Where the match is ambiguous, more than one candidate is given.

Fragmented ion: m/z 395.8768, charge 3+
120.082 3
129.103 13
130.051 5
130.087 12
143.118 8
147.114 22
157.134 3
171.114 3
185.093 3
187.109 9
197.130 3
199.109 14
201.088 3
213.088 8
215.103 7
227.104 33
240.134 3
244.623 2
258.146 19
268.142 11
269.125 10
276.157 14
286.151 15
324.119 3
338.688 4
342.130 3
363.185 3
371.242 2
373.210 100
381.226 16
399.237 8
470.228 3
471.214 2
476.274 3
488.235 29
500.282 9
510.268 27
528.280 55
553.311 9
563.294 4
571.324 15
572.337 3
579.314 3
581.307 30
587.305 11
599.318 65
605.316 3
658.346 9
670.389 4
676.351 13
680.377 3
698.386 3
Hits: {"ERIEAVDPEK": "99%"}
Formula: C50H84N14O19
Mass error: +4.1 ppm
Explained intensity: 91%
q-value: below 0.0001
Fragment matches: 129.103 -> y1-H2O | 130.087 -> y1-NH3 | 143.118 -> int(AV-CO) | 147.114 -> y1 | 171.114 -> int(AV) | 185.093 -> int(DP-CO) | 187.109 -> y3(2+) | 199.109 -> int(PE-CO) | 201.088 -> int(EA) | 213.088 -> int(DP) | 215.103 -> int(VD) | 227.104 -> int(PE) | 244.623 -> y4(2+) | 258.146 -> y2-H2O | 268.142 -> b2-H2O | 269.125 -> b2-NH3 | 276.157 -> y2 | 286.151 -> b2 | 324.119 -> int(DPE-H2O) | 342.130 -> int(DPE) | 371.242 -> a3 | 373.210 -> y3 | 381.226 -> b3-H2O | 399.237 -> b3 | 470.228 -> y4-H2O | 471.214 -> y4-NH3 | 488.235 -> y4 | 500.282 -> a4 | 510.268 -> b4-H2O | 528.280 -> b4 | 571.324 -> a5 | 581.307 -> b5-H2O | 587.305 -> y5 | 599.318 -> b5 | 658.346 -> y6 | 670.389 -> a6 | 680.377 -> b6-H2O | 698.386 -> b6

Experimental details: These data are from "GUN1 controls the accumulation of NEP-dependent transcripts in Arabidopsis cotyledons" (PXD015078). The sample was sourced from Arabidopsis thaliana. The sample: strain: Col-0; genotype: wild type; material: seedlings (cotyledons); treatment: none (no lincomycin); time: 6 days after sowing; extract: soluble protein fraction. The proteins underwent trypsin digestion. Instrument | Q Exactive.